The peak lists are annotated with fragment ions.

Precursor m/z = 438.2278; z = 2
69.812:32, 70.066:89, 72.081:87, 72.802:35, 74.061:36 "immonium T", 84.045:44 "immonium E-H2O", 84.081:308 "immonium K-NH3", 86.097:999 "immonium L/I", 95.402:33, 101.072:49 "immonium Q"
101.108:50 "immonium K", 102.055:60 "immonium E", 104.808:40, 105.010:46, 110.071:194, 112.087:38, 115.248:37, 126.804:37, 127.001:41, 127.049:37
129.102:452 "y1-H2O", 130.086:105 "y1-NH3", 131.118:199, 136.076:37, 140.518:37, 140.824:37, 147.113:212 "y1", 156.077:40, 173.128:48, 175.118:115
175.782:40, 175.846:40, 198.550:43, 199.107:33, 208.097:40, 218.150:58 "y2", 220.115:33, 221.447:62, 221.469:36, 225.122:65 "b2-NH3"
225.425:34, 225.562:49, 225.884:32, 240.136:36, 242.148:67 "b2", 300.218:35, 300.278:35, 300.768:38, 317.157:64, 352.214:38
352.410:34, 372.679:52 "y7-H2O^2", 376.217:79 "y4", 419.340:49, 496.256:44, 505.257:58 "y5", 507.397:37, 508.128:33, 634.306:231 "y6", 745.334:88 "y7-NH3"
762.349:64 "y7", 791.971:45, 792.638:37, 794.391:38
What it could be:
1. LQEETGAK (99%)
Formula: C36H62N10O15; Error: +1.6 ppm; Explained intensity: 58%; Bond coverage: 6 of 7

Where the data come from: organism=Homo sapiens. The sample: strain: HEK293; material: cell lysate; extract: GFP-Trap affinity pull-down. Proteolysis: trypsin. Note that the data were acquired on Q Exactive HF-X with HCD fragmentation.